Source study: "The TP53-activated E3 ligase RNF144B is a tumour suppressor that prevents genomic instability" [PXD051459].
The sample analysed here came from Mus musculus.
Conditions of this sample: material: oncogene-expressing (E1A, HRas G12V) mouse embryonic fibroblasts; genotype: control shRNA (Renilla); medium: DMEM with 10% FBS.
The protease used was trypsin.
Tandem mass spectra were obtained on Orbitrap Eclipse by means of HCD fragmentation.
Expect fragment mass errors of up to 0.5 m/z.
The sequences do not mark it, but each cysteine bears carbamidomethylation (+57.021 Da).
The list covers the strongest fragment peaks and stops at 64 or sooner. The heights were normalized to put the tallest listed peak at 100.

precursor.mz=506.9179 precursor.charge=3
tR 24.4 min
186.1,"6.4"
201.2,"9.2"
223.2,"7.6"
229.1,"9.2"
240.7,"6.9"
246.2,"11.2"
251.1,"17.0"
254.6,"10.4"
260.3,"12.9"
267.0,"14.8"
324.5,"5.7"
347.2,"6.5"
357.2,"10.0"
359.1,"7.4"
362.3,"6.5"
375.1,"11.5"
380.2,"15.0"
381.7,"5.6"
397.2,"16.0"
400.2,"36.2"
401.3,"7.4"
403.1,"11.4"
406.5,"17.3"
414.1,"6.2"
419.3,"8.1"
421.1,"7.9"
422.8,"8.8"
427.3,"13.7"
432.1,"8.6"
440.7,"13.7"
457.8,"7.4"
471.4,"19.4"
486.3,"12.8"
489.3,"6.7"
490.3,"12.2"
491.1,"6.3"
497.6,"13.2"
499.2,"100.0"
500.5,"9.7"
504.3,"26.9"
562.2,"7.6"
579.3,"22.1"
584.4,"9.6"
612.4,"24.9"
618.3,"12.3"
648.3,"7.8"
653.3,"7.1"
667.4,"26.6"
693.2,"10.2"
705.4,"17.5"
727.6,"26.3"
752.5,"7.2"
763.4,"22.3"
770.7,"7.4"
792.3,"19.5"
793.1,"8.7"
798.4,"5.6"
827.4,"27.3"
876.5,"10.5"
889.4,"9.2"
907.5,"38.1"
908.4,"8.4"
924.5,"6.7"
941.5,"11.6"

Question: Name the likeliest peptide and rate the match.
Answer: RGGEVLDSSQDDIK (99%)

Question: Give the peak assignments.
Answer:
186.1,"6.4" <a2>
201.2,"9.2" <?>
223.2,"7.6" <?>
229.1,"9.2" <?>
240.7,"6.9" <?>
246.2,"11.2" <?>
251.1,"17.0" <?>
254.6,"10.4" <?>
260.3,"12.9" <y2>
267.0,"14.8" <?>
324.5,"5.7" <?>
347.2,"6.5" <?>
357.2,"10.0" <y3-H2O>
359.1,"7.4" <?>
362.3,"6.5" <?>
375.1,"11.5" <y3>
380.2,"15.0" <?>
381.7,"5.6" <?>
397.2,"16.0" <?>
400.2,"36.2" <b4>
401.3,"7.4" <b4 iso1>
403.1,"11.4" <?>
406.5,"17.3" <?>
414.1,"6.2" <?>
419.3,"8.1" <?>
421.1,"7.9" <?>
422.8,"8.8" <?>
427.3,"13.7" <?>
432.1,"8.6" <?>
440.7,"13.7" <?>
457.8,"7.4" <?>
471.4,"19.4" <?>
486.3,"12.8" <?>
489.3,"6.7" <?>
490.3,"12.2" <y4>
491.1,"6.3" <?>
497.6,"13.2" <?>
499.2,"100.0" <b5>
500.5,"9.7" <?>
504.3,"26.9" <?>
562.2,"7.6" <?>
579.3,"22.1" <?>
584.4,"9.6" <a6>
612.4,"24.9" <b6>
618.3,"12.3" <y5>
648.3,"7.8" <?>
653.3,"7.1" <y12(2+)>
667.4,"26.6" <?>
693.2,"10.2" <?>
705.4,"17.5" <y6>
727.6,"26.3" <?>
752.5,"7.2" <?>
763.4,"22.3" <?>
770.7,"7.4" <?>
792.3,"19.5" <y7>
793.1,"8.7" <y7 iso1>
798.4,"5.6" <?>
827.4,"27.3" <?>
876.5,"10.5" <?>
889.4,"9.2" <y8-H2O>
907.5,"38.1" <y8>
908.4,"8.4" <y8 iso1>
924.5,"6.7" <?>
941.5,"11.6" <?>

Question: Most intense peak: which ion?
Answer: The ion observed at m/z 499.2 is b5. It represents the first 5 residues (RGGEV), charge 1+.

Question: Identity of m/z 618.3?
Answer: The ion at m/z 618.3 is y5, corresponding to the last 5 residues (QDDIK), charge 1+.